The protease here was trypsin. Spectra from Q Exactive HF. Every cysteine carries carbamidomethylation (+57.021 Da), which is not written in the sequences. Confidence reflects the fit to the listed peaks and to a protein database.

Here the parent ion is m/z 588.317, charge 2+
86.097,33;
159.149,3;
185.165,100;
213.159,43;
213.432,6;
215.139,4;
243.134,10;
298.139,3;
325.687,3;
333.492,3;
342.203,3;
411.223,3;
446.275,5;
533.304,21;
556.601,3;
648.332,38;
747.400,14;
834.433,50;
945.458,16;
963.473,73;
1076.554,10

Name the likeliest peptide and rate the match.
VLESVDSSIAR
Confidence in the match: very high
Runners-up: nothing close

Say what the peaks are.
a2+ at 185.165 | y9+ at 963.473 | y8+ at 834.433 | b2+ at 213.159 | y6+ at 648.332 | Imm-L/I at 86.097 | y5+ at 533.304 | y9-H2O+ at 945.458 | y7+ at 747.400 | int. LE at 243.134 | y10+ at 1076.554 | y4+ at 446.275 | int. LE-CO at 215.139 | b4-H2O+ at 411.223 | b3+ at 342.203